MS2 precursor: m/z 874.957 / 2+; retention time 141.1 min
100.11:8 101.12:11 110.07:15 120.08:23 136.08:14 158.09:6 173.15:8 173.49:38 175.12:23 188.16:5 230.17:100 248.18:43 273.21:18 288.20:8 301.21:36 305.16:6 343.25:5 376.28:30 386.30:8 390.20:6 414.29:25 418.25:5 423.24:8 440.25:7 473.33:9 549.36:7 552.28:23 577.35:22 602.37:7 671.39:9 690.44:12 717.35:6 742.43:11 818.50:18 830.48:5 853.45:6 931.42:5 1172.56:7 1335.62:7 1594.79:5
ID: (+229.16)-AIYLQYTDETFR
Est. probability: 99%
Mods: a TMT 6/10/11-plex tag on the N-terminus; Chemical formula: C78[13C]4H122N17[15N]O24; Intensity explained: 60%; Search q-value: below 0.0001
Identified fragments:
100.11 8 ?
101.12 11 ?
110.07 15 ?
120.08 23 immonium F
136.08 14 immonium Y
158.09 6 y1-NH3
173.15 8 ?
173.49 38 ?
175.12 23 y1
188.16 5 ?
230.17 100 tag ion
248.18 43 ?
273.21 18 a1
288.20 8 ?
301.21 36 b1
305.16 6 y2-NH3
343.25 5 ?
376.28 30 ?
386.30 8 a2
390.20 6 ?
414.29 25 b2
418.25 5 ?
423.24 8 y3
440.25 7 ?
473.33 9 ?
549.36 7 a3
552.28 23 y4
577.35 22 b3
602.37 7 ?
671.39 9 ?
690.44 12 b4
717.35 6 ?
742.43 11 ?
818.50 18 b5
830.48 5 ?
853.45 6 ?
931.42 5 y7
1172.56 7 y9
1335.62 7 y10
1594.79 5 ?

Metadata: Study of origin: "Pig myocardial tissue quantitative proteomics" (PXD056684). The origin of the sample is Sus scrofa domesticus. Sample conditions: strain: Large White; material: myocardial tissue. Proteolysis: trypsin. Fragmentation was carried out by HCD, with Orbitrap Fusion as the instrument.